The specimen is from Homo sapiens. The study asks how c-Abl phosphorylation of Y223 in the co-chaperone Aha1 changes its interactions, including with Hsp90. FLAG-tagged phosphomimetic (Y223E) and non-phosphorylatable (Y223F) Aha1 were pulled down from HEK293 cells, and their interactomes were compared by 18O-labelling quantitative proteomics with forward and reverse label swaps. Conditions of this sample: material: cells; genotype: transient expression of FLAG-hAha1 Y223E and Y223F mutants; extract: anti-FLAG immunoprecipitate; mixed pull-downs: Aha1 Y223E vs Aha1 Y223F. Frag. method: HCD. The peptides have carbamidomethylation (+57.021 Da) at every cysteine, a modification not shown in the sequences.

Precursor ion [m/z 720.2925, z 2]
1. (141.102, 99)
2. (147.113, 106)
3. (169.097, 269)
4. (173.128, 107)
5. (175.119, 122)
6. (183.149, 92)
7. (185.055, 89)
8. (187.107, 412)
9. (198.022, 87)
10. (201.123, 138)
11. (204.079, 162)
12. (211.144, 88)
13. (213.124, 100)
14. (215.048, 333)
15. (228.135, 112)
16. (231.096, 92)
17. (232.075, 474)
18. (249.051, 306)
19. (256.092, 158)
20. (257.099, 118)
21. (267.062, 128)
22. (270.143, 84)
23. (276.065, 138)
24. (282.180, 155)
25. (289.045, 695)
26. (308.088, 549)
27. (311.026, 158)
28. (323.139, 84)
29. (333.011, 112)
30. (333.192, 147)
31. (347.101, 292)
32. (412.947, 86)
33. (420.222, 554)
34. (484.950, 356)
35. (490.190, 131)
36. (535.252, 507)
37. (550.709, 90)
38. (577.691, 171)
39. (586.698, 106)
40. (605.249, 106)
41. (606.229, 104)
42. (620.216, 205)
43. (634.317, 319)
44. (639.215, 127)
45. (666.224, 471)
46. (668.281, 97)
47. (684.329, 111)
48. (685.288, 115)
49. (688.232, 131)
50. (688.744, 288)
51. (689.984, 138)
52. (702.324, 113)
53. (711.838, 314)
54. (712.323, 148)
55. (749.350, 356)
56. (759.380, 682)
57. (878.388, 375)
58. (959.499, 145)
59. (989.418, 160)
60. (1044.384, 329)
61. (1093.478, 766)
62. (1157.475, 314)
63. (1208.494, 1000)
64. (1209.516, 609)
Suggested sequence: ACDSQEDVDSWK (99%)
Mods: only the fixed ones; Molecular formula: C58H86N16O25S; Theoretical neutral mass: 1438.5671 Da; Bonds covered: 9 of 11; Measured neutral mass: 1438.570 Da; Order not shown by the fragments: A1-C2, S4-Q5
Labelled peaks:
147.11: y1
333.19: y2
420.22: y3
535.25: y4
634.32: y5
749.35: y6
878.39: y7
1093.48: y9
1208.49: y10
232.08: b2
347.10: b3
989.42: y8-NH3
204.08: a2